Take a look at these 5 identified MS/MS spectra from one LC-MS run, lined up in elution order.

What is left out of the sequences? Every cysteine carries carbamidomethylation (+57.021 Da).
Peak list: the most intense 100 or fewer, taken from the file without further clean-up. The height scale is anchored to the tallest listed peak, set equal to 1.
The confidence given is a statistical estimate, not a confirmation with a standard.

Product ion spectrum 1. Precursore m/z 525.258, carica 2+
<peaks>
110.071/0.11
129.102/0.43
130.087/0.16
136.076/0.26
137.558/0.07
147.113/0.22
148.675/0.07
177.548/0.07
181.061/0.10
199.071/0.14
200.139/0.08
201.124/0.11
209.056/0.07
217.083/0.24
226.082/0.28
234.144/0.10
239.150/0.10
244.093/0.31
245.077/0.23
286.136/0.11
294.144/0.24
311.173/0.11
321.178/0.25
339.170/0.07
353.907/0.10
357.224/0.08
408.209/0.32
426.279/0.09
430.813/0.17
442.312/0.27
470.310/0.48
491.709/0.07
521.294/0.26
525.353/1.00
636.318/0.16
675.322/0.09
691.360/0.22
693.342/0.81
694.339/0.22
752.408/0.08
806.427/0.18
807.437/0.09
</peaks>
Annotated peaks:
y1 +K	147.113
y2 +S	234.144
y3 +S	321.178
y4 +S	408.209
y5 +I	521.294
y6 +D	636.318
y7 +G	693.342
y8 +I	806.427
b2 +EN	244.093
y1-H2O	129.102
y1-NH3	130.087
b2-H2O	226.082
b3-H2O	339.170
int(IS)	201.124
y7 13C	694.339
y8 13C	807.437
Peptide call: ENIGDISSSK (near certain, 99%)
Order not fixed by the main ion series: E1-N2

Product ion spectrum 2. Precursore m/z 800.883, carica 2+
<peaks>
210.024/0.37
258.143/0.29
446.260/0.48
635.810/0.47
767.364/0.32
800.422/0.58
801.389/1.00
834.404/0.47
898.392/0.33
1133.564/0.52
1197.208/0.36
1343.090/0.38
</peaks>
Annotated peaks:
y4	446.260
y7 +MQE	834.404
y10 +DAI	1133.564
y11(2+) +H	635.810
b7	767.364
b8 +M	898.392
y2-H2O	258.143
Peptide call: TTQHDAIMQEGIEK (very likely, 90%)
Order not fixed by the main ion series: T1-Q3, D5-I7, Q9-E10, G11-K14

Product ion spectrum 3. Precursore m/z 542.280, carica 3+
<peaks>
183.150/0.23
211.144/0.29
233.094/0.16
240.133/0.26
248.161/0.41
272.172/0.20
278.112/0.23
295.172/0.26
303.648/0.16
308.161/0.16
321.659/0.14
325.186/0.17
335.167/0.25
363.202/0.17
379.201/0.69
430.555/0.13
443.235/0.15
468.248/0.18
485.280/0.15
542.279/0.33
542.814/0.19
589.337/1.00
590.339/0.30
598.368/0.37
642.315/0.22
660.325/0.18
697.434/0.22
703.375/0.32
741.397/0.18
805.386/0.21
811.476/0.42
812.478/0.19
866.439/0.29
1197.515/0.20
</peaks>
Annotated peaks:
y2 +TK	248.161
y3 +M	379.201
y5 +PI	589.337
y5(2+)	295.172
y6 +N	703.375
y7 +Y	866.439
b6	660.325
b2-H2O	240.133
b4-H2O	468.248
b6-H2O	642.315
b6-H2O(2+)	321.659
prec(3+)	542.279
int(PI-CO)	183.150
int(PI)	211.144
int(MT)	233.094
int(YN)	278.112
int(NPI)	325.186
int(PIMT)	443.235
y5 13C	590.339
Peptide call: EKDISSVYNPIMTK (very likely, 90%)
Order not fixed by the main ion series: E1-S6, P10-I11, T13-K14

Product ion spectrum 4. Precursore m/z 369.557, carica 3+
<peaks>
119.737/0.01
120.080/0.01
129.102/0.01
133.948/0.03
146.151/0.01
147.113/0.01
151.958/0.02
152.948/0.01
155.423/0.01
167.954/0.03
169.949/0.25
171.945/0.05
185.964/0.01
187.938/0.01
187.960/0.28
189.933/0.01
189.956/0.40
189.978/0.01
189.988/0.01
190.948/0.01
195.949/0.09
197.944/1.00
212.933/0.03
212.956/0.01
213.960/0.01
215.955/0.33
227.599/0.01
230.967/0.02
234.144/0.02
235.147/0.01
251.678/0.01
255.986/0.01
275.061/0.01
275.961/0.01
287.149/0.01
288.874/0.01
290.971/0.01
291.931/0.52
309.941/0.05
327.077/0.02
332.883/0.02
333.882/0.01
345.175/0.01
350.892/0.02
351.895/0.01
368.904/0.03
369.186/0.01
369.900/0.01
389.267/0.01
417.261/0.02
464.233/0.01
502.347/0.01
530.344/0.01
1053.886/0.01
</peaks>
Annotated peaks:
y1 +K	147.113
y2 +S	234.144
y4 +TE	464.233
b3 +FRL	417.261
b4 +I	530.344
y1-H2O	129.102
y3-H2O	345.175
b2-NH3	287.149
a3	389.267
a4	502.347
imm F	120.080
y2 13C	235.147
Peptide call: FRLILTESK (very likely, 90%)
Order not fixed by the main ion series: F1-L3, T6-E7

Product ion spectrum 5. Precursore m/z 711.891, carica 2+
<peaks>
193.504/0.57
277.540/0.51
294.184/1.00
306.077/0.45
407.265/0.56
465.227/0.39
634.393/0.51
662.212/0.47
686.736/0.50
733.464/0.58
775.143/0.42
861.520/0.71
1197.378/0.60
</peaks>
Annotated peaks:
y2 +FK	294.184
y3 +L	407.265
y5 +NL	634.393
y6 +V	733.464
y7 +Q	861.520
Peptide call: GLNNYQVNLLFK (very likely, 90%)
Order not fixed by the main ion series: G1-Y5, N8-L9, F11-K12

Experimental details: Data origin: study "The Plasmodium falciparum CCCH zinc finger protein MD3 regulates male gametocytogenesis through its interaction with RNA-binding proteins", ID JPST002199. Sample conditions: organism: Plasmodium falciparum. Digestion enzyme: trypsin. The technique used to fragment the peptides was HCD.